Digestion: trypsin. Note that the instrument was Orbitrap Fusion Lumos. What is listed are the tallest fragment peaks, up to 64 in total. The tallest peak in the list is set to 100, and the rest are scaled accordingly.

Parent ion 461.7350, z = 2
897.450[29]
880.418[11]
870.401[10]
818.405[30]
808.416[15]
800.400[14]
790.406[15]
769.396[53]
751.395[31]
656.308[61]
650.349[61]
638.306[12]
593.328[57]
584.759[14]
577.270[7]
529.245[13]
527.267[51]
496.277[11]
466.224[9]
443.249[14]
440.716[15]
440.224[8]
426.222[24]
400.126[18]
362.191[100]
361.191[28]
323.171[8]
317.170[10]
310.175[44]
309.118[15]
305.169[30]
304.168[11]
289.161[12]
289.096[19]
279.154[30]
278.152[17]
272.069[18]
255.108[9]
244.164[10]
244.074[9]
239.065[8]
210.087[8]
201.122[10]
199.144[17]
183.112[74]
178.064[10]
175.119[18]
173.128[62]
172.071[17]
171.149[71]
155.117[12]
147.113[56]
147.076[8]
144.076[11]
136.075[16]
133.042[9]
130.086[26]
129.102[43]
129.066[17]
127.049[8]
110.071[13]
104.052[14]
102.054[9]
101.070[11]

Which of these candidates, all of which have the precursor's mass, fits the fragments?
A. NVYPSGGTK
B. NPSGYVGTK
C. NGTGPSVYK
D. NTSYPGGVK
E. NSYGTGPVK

C. The counts of b and y ions that match are 2 for A, 2 for B, 8 for C, 2 for D and 3 for E.

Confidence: 0.99
Interpreted peaks:
129.10 → y1-H2O
130.09 → y1-NH3
136.08 → imm(Y)
144.08 → a2
147.11 → y1
172.07 → b2
255.11 → b3-H2O
310.18 → y2
496.28 → y4
593.33 → y5
650.35 → y6
751.40 → y7
790.41 → y8-H2O
808.42 → y8
Likely interfering peptide: VVEC[Carbamidomethyl]QLETHNR, 3+, precursor 462.23. Ions: y1 175.12, b2 199.14, y2 289.16, y3 426.22, y4 527.27, y5 656.31, y6 769.40, y7 897.45